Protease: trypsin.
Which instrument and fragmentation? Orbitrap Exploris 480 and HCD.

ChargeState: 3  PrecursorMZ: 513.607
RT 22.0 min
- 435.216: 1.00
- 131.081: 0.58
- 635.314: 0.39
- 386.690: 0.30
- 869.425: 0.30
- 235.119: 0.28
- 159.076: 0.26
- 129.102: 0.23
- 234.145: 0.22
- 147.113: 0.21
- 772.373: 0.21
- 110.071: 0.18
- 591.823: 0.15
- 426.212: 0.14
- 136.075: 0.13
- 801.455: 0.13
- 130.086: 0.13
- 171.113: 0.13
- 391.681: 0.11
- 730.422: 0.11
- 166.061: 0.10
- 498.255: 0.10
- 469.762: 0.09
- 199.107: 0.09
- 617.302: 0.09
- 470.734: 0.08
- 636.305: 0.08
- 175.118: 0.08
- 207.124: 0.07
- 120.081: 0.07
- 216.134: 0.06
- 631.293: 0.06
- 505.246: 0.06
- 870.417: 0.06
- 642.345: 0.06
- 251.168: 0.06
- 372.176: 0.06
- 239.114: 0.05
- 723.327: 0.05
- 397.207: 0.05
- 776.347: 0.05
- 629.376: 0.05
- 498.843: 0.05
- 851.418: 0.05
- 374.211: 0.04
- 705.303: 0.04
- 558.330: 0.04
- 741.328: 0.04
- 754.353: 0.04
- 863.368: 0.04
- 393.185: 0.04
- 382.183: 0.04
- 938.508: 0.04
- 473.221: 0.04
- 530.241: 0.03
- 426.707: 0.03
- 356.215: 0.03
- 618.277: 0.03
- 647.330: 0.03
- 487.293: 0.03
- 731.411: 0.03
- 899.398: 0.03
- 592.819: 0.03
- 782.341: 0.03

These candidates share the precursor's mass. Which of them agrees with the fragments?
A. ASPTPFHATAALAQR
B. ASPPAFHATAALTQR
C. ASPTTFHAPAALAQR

ASPTPFHATAALAQR, labeled A.

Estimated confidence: 99%
Assigned peaks: 110.071 -> immonium H | 120.081 -> immonium F | 131.081 -> a2 | 159.076 -> b2 | 175.118 -> y1 | 374.211 -> y3 | 469.762 -> y9 2+ | 487.293 -> y4 | 558.330 -> y5 | 591.823 -> y11 2+ | 629.376 -> y6 | 642.345 -> y12 2+ | 730.422 -> y7 | 801.455 -> y8 | 938.508 -> y9